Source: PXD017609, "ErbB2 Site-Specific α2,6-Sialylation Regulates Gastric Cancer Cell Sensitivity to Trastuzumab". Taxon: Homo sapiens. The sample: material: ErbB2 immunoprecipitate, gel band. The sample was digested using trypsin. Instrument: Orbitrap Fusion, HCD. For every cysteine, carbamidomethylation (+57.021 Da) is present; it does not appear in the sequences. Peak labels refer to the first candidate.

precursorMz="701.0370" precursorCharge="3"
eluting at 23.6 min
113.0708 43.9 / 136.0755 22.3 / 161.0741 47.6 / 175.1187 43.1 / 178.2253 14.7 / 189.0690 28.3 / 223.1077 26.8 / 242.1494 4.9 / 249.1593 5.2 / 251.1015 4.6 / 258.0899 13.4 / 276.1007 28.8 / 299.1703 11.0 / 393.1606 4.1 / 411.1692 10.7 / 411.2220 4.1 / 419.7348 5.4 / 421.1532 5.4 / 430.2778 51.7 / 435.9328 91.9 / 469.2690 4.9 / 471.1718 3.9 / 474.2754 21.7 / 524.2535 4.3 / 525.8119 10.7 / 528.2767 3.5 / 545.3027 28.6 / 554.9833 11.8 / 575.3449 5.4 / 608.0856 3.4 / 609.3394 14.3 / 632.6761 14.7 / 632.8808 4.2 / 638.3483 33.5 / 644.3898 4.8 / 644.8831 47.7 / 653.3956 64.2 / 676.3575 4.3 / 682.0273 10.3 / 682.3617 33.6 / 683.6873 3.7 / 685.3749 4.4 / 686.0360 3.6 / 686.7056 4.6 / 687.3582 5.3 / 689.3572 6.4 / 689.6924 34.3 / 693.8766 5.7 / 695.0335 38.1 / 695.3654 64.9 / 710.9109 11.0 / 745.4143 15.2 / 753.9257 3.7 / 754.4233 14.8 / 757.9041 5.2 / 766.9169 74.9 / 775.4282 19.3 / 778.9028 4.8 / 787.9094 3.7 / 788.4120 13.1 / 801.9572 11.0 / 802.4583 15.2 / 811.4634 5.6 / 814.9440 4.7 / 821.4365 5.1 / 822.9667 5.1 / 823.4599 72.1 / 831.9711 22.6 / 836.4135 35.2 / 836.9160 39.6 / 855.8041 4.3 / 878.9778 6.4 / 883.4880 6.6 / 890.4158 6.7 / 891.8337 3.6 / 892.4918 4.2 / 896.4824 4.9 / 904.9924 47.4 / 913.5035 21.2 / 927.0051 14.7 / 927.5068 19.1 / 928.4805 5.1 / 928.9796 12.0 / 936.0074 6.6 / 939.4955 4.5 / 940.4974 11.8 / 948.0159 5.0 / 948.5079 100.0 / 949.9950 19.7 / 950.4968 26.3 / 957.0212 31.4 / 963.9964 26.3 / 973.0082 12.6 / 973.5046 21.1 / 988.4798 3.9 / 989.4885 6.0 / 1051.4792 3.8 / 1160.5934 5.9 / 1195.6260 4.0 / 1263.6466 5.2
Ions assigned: 948.51 is y16-NH3++ | 766.92 is y13-NH3++ | 823.46 is y14-NH3++ | 695.37 is p-NH3+++ | 653.40 is y11++ | 430.28 is y4 | 644.88 is y11-NH3++ | 161.07 is a2 | 904.99 is y15-NH3++ | 175.12 is y1 | 836.92 is b14++ M+1 | 695.03 is p-H2O+++ | 836.41 is b14++ | 638.35 is y16+++ | 957.02 is y16++ | 276.10 is b3 | 545.30 is y5 | 189.07 is b2 | 223.11 is SY-CO internal | 964.00 is b17++ | 831.97 is y14++ | 136.08 is imm. Y | 913.50 is y15++ | 775.43 is y13++ | 609.34 is y15+++ | 258.09 is b3-H2O | 710.91 is y12++ | 525.81 is y9++ | 682.03 is y17+++ | 419.73 is y7++ | 421.15 is b4-H2O | 1263.65 is b11 | 822.97 is y14-H2O++ | 928.48 is b16++ | 821.44 is y7-NH3 | 948.02 is y16-H2O++ | 469.27 is y8++ | 644.39 is y11-H2O++ | 778.90 is b13++ | 251.10 is SY internal | 411.22 is y7-NH3++ | 1051.48 is b9 | 528.28 is y5-NH3
Call: GMSYLEDVRLVHRDLAAR (near certain)
Mods: none
Molecular formula: C90H149N29O27S
Theoretical neutral mass: 2100.0898 Da
Precursor mass error: -0.3 ppm
Cleavages seen: 14 of 17
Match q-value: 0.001
Protein: Receptor tyrosine-protein kinase erbB-2 (ERBB2, P04626)
Position in protein: 832-849
Taxon: Homo sapiens
Observed mass: 2100.089 Da
Order not fixed by the main ion series: V8-R9, H12-R13, L15-A16